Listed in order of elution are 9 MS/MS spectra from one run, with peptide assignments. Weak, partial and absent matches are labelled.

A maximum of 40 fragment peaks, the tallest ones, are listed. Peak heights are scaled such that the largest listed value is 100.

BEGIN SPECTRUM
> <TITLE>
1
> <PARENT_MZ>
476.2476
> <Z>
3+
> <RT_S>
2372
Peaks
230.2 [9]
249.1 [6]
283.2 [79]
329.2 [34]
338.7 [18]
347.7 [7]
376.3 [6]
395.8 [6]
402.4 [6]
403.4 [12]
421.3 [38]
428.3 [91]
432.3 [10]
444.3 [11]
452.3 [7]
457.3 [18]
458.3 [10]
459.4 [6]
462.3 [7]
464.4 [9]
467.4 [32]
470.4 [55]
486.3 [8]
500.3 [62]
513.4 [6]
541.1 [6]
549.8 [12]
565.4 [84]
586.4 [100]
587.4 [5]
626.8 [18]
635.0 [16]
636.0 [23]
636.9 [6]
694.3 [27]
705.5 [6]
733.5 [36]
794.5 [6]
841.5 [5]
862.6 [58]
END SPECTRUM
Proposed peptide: (tmt)-VQEFEHVN(-nh3)GR
How sure: fair
Assigned peaks: 329.2 is y3; 428.3 is y4; 565.4 is y5; 283.2 is y5++; 694.3 is y6; 347.7 is y6++; 841.5 is y7; 421.3 is y7++; 457.3 is b2; 586.4 is b3; 733.5 is b4; 862.6 is b5; 500.3 is b6++; 626.8 is b9++; 338.7 is y6-H2O++; 705.5 is a4; 549.8 is y9++ or b7++; 470.4 is p-H2O+++; 587.4 is b3 M+1

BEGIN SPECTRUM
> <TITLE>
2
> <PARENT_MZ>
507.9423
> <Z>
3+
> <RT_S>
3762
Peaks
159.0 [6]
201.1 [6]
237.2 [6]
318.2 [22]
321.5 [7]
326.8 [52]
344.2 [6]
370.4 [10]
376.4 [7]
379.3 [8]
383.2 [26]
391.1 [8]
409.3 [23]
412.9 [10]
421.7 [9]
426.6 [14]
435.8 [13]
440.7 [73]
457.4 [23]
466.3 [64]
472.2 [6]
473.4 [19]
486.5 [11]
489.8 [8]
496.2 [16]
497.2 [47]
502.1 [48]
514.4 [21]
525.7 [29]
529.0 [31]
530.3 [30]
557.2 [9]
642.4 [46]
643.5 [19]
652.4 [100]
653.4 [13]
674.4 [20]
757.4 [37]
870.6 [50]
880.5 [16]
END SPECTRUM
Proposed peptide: (tmt)-NLGQN(deam)LWGPHR
How sure: firm
PTMs: a TMT 6/10/11-plex tag on the N-terminus and deamidation on N5
Formula: C65[13C]4H105N20[15N]O18
Calculated monoisotopic mass: 1520.8051 Da
Backbone bonds with an ion: 9 of 10
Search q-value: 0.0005
Protein match: Protein RCC2 (RCC2, Q9P258)
Stretches of unproven order: P9-H10
Assigned peaks: 409.3 is y3; 466.3 is y4; 652.4 is y5; 326.8 is y5++; 383.2 is y6++; 880.5 is y7; 440.7 is y7++; 344.2 is b1; 457.4 is b2; 514.4 is b3; 642.4 is b4; 757.4 is b5; 379.3 is b5++; 870.6 is b6; 435.8 is b6++; 529.0 is b7++; 557.2 is b8++; 674.4 is b10++; 370.4 is b5-H2O++; 502.1 is p-H2O+++; 159.0 is immonium W; 643.5 is b4 M+1; 653.4 is y5 M+1

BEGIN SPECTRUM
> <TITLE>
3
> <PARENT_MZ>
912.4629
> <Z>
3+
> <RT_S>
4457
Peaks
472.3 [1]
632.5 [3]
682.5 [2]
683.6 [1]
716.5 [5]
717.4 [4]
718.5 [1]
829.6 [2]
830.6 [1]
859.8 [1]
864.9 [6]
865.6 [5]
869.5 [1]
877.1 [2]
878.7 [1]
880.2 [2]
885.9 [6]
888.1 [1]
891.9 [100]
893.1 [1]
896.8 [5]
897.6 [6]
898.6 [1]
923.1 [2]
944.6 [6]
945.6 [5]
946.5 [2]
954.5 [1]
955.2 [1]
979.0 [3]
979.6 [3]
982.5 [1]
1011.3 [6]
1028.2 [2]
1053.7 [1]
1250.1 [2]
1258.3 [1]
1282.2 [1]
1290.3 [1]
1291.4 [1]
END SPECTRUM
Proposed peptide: (tmt)-LEEDIN(deam)SSM(ox)TNSTAASRPPVTLR
How sure: speculative
Next best: (tmt)-LEEDINSSM(ox)TN(deam)STAASRPPVTLR (speculative)
Assigned peaks (top candidate): 682.5 is y6; 716.5 is b4; 944.6 is b6; 979.6 is y9-NH3; 945.6 is b6 M+1

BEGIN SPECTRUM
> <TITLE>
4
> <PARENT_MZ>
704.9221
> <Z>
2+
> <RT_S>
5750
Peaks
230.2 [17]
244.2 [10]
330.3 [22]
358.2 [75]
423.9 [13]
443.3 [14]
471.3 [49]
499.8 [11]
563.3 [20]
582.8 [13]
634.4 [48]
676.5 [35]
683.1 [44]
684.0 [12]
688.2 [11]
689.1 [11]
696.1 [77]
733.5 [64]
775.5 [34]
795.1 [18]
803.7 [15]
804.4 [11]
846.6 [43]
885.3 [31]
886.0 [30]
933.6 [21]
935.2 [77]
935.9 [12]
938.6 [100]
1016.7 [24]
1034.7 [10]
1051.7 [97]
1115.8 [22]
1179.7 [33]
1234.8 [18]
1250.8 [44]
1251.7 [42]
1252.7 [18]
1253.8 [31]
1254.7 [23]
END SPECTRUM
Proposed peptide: (tmt)-QIYVISTVTR
How sure: firm
PTMs: a TMT 6/10/11-plex tag on the N-terminus
Formula: C61[13C]4H110N15[15N]O18
Calculated monoisotopic mass: 1407.8289 Da
Backbone bonds with an ion: 8 of 9
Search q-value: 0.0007
Protein match: Superkiller complex protein 2 (SKIC2, Q15477)
Stretches of unproven order: V8-T9
Assigned peaks: 563.3 is y5; 676.5 is y6; 775.5 is y7; 938.6 is y8; 1051.7 is y9; 358.2 is b1; 471.3 is b2; 634.4 is b3; 733.5 is b4; 846.6 is b5; 933.6 is b6; 1034.7 is b7; 1234.8 is b9; 1016.7 is b7-H2O; 1115.8 is b8-H2O; 330.3 is a1; 443.3 is a2; 696.1 is p-H2O++

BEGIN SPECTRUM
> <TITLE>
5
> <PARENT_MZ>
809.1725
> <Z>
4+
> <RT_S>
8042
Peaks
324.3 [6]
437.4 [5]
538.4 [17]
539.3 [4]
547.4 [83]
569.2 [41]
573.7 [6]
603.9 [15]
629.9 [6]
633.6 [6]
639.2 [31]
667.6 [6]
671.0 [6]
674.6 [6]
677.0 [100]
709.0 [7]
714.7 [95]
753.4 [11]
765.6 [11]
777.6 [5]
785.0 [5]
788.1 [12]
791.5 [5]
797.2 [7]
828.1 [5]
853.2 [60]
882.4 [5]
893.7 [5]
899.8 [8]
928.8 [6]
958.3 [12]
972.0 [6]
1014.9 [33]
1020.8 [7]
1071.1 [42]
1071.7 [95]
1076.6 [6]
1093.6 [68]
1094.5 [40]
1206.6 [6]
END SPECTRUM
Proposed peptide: (tmt)-HSPFFGDESNK(tmt)PILLPNESQSFER
How sure: firm
PTMs: a TMT 6/10/11-plex tag on the N-terminus and a TMT 6/10/11-plex tag on K11
Formula: C140[13C]8H223N35[15N]2O44
Calculated monoisotopic mass: 3232.6559 Da
Backbone bonds with an ion: 8 of 23
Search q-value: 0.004
Protein match: Tuberin (TSC2, P49815)
Cleavage: one end was not made by the enzyme
Stretches of unproven order: H1-N10, P12-I13, P16-N17, S19-Q20, S21-R24
Assigned peaks: 538.4 is y4; 753.4 is y6; 882.4 is y7; 1093.6 is y9; 547.4 is y9++; 1206.6 is y10; 603.9 is y10++; 765.6 is y13++; 629.9 is y14+++; 674.6 is b10++; 853.2 is b11++; 958.3 is b13++; 639.2 is b13+++; 1014.9 is b14++; 677.0 is b14+++; 1071.1 is b15++; 714.7 is b15+++; 899.8 is b20+++; 1076.6 is y9-NH3; 539.3 is y4 M+1; 1094.5 is y9 M+1

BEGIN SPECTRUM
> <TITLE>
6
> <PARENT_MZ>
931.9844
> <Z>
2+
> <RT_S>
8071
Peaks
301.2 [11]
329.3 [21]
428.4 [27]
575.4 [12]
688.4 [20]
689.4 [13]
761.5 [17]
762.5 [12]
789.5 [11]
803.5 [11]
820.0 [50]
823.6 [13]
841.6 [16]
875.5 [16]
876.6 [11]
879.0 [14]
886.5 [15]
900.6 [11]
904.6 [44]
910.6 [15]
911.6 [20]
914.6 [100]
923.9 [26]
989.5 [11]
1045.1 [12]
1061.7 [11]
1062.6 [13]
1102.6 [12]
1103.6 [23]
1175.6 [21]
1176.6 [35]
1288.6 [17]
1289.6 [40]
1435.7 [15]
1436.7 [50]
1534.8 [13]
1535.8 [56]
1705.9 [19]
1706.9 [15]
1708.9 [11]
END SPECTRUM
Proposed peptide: (tmt)-VVFGENWNPSETVR
How sure: firm
PTMs: a TMT 6/10/11-plex tag on the N-terminus
Formula: C81[13C]4H128N21[15N]O25
Calculated monoisotopic mass: 1861.9526 Da
Backbone bonds with an ion: 7 of 13
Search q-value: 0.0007
Protein match: N-lysine methyltransferase SMYD2 (SMYD2, Q9NRG4)
Cleavage: one end was not made by the enzyme
Stretches of unproven order: G4-E5, P9-R14
Assigned peaks: 688.4 is y6; 1102.6 is y9; 1288.6 is y11; 1435.7 is y12; 1534.8 is y13; 329.3 is b1; 428.4 is b2; 575.4 is b3; 761.5 is b5; 875.5 is b6; 1061.7 is b7; 1175.6 is b8; 301.2 is a1; 876.6 is b6 M+1

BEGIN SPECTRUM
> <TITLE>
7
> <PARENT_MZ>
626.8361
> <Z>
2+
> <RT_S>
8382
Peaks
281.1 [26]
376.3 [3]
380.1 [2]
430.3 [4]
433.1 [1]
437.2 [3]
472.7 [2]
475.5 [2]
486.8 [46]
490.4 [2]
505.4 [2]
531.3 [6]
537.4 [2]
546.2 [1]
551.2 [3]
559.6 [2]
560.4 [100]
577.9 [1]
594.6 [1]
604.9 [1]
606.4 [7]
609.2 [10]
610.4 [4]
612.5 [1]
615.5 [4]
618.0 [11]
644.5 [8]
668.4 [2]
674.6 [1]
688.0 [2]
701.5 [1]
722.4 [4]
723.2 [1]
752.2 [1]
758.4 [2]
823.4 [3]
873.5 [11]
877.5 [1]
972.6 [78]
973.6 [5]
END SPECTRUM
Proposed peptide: (tmt)-TVTLGGDVFD
How sure: firm
PTMs: a TMT 6/10/11-plex tag on the N-terminus
Formula: C53[13C]4H90N11[15N]O19
Calculated monoisotopic mass: 1251.6550 Da
Backbone bonds with an ion: 6 of 9
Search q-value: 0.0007
Protein match: Structural maintenance of chromosomes protein 2 (SMC2, O95347)
Cleavage: one end was not made by the enzyme
Stretches of unproven order: T1-V2, F9-D10
Assigned peaks: 281.1 is y2; 609.2 is y6; 722.4 is y7; 823.4 is y8; 430.3 is b2; 531.3 is b3; 644.5 is b4; 758.4 is b6; 873.5 is b7; 972.6 is b8; 618.0 is p-H2O++; 610.4 is y6 M+1; 973.6 is b8 M+1

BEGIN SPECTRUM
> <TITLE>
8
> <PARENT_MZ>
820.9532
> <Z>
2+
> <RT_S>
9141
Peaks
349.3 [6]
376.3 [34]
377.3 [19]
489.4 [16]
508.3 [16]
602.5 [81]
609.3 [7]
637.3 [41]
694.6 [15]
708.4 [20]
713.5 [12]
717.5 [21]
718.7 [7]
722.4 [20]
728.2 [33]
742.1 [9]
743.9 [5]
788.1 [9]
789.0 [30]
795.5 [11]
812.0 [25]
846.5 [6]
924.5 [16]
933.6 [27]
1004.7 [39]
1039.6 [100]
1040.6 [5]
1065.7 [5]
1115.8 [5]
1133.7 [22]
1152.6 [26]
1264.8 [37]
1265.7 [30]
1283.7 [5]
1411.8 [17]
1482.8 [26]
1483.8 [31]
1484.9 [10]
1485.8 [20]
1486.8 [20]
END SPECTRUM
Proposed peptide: (tmt)-FMQ(deam)ASEDLLK(tmt)
How sure: firm
PTMs: a TMT 6/10/11-plex tag on the N-terminus, deamidation on Q3 and a TMT 6/10/11-plex tag on K10
Formula: C68[13C]8H123N13[15N]2O22S
Calculated monoisotopic mass: 1639.8897 Da
Backbone bonds with an ion: 9 of 9
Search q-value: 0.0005
Stretches of unproven order: none
Assigned peaks: 376.3 is y1; 489.4 is y2; 602.5 is y3; 717.5 is y4; 846.5 is y5; 933.6 is y6; 1004.7 is y7; 1133.7 is y8; 1264.8 is y9; 508.3 is b2; 637.3 is b3; 708.4 is b4; 795.5 is b5; 924.5 is b6; 1039.6 is b7; 1152.6 is b8; 1265.7 is b9; 1115.8 is y8-H2O; 349.3 is a1; 609.3 is a3; 812.0 is p-H2O++; 718.7 is y4 M+1; 1040.6 is b7 M+1

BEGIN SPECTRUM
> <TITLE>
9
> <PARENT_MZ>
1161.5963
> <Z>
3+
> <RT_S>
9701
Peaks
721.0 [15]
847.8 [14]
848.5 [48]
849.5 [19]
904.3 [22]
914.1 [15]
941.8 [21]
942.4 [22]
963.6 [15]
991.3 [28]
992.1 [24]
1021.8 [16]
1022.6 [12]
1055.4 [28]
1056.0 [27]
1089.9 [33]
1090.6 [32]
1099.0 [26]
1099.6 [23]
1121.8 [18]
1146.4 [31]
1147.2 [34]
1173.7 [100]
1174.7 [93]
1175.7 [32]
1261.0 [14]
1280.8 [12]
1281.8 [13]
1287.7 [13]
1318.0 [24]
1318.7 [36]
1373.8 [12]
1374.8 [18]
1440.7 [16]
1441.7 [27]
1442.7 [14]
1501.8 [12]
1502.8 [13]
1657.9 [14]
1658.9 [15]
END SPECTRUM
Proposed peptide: (tmt)-VNLHEGN(deam)TWC(cam)PSSLGVQSLPLDGSGAAEK(tmt)
How sure: speculative
Next best: (tmt)-VN(deam)LHEGNTWC(cam)PSSLGVQSLPLDGSGAAEK(tmt) (speculative); (tmt)-VNLHEGNTWC(cam)PSSLGVQSLPLDGSGAAEK(tmt) selected as M+1 (speculative)
Assigned peaks (top candidate): 848.5 is y7; 963.6 is y8; 1173.7 is y10; 1373.8 is y12; 1501.8 is y13; 1657.9 is y15; 1021.8 is y19++; 1281.8 is b9; 1441.7 is b10; 942.4 is b15++; 1055.4 is b17++; 1099.0 is b18++; 1261.0 is b21++; 1318.0 is b22++; 849.5 is y7 M+1; 1174.7 is y10 M+1; 1442.7 is b10 M+1; 1502.8 is y13 M+1; 1658.9 is y15 M+1

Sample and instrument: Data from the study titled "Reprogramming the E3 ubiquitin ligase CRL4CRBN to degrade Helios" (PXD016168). The origin of the sample is Homo sapiens. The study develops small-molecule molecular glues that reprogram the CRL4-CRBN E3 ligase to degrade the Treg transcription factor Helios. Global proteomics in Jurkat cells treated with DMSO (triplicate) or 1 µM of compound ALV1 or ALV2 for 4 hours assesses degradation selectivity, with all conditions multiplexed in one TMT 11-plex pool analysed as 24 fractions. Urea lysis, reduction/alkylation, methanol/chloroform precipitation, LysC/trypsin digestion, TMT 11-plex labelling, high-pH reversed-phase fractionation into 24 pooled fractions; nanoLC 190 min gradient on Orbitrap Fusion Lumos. Cleaved with trypsin. MS/MS on Orbitrap Fusion Lumos, fragmentation by CID. Fragment masses are of low resolution, good to about 0.5 m/z.